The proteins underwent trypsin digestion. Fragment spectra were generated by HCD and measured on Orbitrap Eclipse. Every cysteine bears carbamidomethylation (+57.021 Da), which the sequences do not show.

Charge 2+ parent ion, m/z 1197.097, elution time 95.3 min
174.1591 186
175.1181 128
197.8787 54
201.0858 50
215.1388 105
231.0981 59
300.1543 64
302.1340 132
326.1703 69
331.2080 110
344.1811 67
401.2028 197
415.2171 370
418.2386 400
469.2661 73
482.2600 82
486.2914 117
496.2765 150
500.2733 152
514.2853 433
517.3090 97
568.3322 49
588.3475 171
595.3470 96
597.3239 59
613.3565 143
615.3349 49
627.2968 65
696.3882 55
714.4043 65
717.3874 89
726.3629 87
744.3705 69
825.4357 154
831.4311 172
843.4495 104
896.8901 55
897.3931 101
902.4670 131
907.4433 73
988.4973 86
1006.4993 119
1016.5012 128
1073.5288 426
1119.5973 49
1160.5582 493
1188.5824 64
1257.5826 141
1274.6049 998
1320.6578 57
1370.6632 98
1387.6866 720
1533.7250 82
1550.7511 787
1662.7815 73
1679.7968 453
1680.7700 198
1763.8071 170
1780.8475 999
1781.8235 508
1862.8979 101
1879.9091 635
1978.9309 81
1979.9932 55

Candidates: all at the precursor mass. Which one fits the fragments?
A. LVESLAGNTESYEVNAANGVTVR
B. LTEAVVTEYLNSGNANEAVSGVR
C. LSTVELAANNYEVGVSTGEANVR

The answer is B.

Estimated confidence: 99%
Annotation:
y1 175.1181
internal EA 201.0858
b2 215.1388
internal TE 231.0981
internal EAV 300.1543
internal TEA 302.1340
b3-H2O 326.1703
y3 331.2080
b3 344.1811
internal TEAV 401.2028
b4 415.2171
y4 418.2386
a5 486.2914
b5-H2O 496.2765
b5 514.2853
y5 517.3090
y6 588.3475
b6-H2O 595.3470
b6 613.3565
b7-H2O 696.3882
b7 714.4043
y7 717.3874
b8-H2O 825.4357
y8 831.4311
b8 843.4495
y9 902.4670
b9-H2O 988.4973
b9 1006.4993
y10 1016.5012
y11 1073.5288
b10 1119.5973
y12 1160.5582
precursor-NH3++ 1188.5824
y13-NH3 1257.5826
y13 1274.6049
b12 1320.6578
y14-NH3 1370.6632
y14 1387.6866
y15-NH3 1533.7250
y15 1550.7511
y16-NH3 1662.7815
y16 1679.7968
y17-NH3 1763.8071
y17 1780.8475
y18-NH3 1862.8979
y18 1879.9091